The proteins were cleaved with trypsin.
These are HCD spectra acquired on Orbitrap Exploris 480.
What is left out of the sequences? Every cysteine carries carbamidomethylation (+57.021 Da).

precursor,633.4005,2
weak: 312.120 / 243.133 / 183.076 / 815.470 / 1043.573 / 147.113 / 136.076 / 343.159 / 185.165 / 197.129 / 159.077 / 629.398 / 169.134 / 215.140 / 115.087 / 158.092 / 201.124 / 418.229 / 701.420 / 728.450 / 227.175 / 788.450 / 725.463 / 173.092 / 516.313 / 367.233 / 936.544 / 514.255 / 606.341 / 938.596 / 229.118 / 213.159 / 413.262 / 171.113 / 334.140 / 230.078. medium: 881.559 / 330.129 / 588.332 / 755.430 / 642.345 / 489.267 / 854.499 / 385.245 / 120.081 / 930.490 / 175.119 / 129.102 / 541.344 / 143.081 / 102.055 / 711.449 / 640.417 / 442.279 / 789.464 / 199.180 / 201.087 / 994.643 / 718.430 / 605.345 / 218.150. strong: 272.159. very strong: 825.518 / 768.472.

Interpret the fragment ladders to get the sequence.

The precursor appears at m/z 633.4005 with charge 2+; its neutral mass is 1264.786 Da.

The y ions, taken from the C-terminus, build up from water plus a proton (19.018):
y1 175.119: +156.101 = R
y(n) 442.279: +267.160 = a gap, left open
y(n) 541.344: +99.065 = V
y(n) 640.417: +99.073 = V
y(n) 711.449: +71.032 = A
y(n) 768.472: +57.023 = G
y(n) 881.559: +113.087 = L/I
y(n) 994.643: +113.084 = L/I
Delta mass, final y ion to intact peptide (MH+): 271.15 = a gap, left open

b series, read from the N-terminus, beginning at a proton (1.007):
b2 159.077: +158.070 = a gap that could be A + S, or G + T
b3 272.159: +113.082 = L/I
b4 385.245: +113.086 = L/I
b(n) 725.463: +340.218 = a gap, left open

Partial sequence: {158.070}LLLGAVV{267.160}R. I and L are not distinguished.

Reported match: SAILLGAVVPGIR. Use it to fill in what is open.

158.070 Da is SA, whose residues add up to 158.069.
267.160 Da is PGI, whose residues add up to 267.158.
The peptide's calculated mass is 1264.787 Da.

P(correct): 0.99
Ions assigned: y1-NH3+ (158.092) | b2+ (159.077) | y1+ (175.119) | b3+ (272.159) | b4-H2O+ (367.233) | b4+ (385.245) | y4+ (442.279) | y5+ (541.344) | y6+ (640.417) | y7+ (711.449) | b8+ (725.463) | y8+ (768.472) | y9+ (881.559) | y10+ (994.643)
Likely co-fragmented peptide: IKADDVIVIDNLVAAEAK [z=3] - y1+ (147.113) | y2+ (218.150) | y4+ (418.229) | y5+ (489.267) | y6+ (588.332) | b6+ (642.345) | y7+ (701.420) | b7+ (755.430) | b8+ (854.499) | y9+ (930.490) | y10+ (1043.573)